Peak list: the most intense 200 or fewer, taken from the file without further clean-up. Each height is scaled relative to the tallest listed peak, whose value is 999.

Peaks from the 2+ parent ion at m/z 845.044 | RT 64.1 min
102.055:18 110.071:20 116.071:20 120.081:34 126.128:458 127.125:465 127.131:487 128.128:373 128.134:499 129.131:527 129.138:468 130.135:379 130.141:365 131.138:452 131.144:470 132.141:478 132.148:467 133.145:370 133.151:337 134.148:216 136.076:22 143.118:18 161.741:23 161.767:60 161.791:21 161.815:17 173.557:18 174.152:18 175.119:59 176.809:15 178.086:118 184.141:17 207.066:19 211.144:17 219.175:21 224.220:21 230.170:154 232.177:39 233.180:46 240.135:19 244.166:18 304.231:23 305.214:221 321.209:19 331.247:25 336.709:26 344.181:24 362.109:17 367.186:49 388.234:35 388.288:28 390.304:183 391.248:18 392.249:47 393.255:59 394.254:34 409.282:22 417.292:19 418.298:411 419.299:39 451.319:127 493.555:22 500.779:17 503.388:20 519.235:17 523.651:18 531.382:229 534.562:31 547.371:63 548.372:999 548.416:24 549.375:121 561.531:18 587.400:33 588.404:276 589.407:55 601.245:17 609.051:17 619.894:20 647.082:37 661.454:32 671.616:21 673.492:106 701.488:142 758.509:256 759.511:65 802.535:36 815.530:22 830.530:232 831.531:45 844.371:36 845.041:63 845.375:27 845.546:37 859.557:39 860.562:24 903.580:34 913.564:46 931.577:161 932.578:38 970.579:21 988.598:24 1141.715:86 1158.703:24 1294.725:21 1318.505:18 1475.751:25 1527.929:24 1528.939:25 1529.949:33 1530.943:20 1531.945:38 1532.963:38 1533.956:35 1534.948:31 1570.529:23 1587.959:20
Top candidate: (+304.21)-LLGIETPLPK(+304.21)
Probability correct: 0.99
Calculated mass: 1688.0733 Da
Matched intensity: 85%
Bonds covered: 9 of 9
Protein: Intercellular adhesion molecule 1 (ICAM1, P05362)
Position in protein: 57-66
Order taken from the database: none
Peak labels: 102.055 -> Imm-E, 126.128 -> reporter, 127.125 -> reporter, 127.131 -> reporter, 128.128 -> reporter, 128.134 -> reporter, 129.131 -> reporter, 129.138 -> reporter, 130.135 -> reporter, 130.141 -> reporter, 131.138 -> reporter, 131.144 -> reporter, 132.141 -> reporter, 132.148 -> reporter, 133.145 -> reporter, 133.151 -> reporter, 134.148 -> reporter, 211.144 -> PL internal, 305.214 -> whole tag, 344.181 -> IET internal, 390.304 -> a_1, 418.298 -> b_1, 419.299 -> b_1 M+1, 451.319 -> y_1, 503.388 -> a_2, 531.382 -> b_2, 548.372 -> y_2, 549.375 -> y_2 M+1, 588.404 -> b_3, 589.407 -> b_3 M+1, 661.454 -> y_3, 673.492 -> a_4, 701.488 -> b_4, 758.509 -> y_4, 759.511 -> y_4 M+1, 802.535 -> a_5, 830.530 -> b_5, 831.531 -> b_5 M+1, 845.041 -> parent²⁺, 845.546 -> parent²⁺ M+1, 859.557 -> y_5, 860.562 -> y_5 M+1, 903.580 -> a_6, 913.564 -> b_6-H2O, 931.577 -> b_6, 932.578 -> b_6 M+1, 970.579 -> y_6-H2O, 988.598 -> y_6, 1141.715 -> b_8, 1158.703 -> y_8

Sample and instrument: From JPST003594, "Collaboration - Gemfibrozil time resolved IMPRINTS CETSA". The sample analysed here came from Homo sapiens. Sample conditions: strain: PC3; fraction: 18. Proteolysis was carried out with trypsin. Peptides were fragmented with HCD and the spectra were recorded on Q Exactive.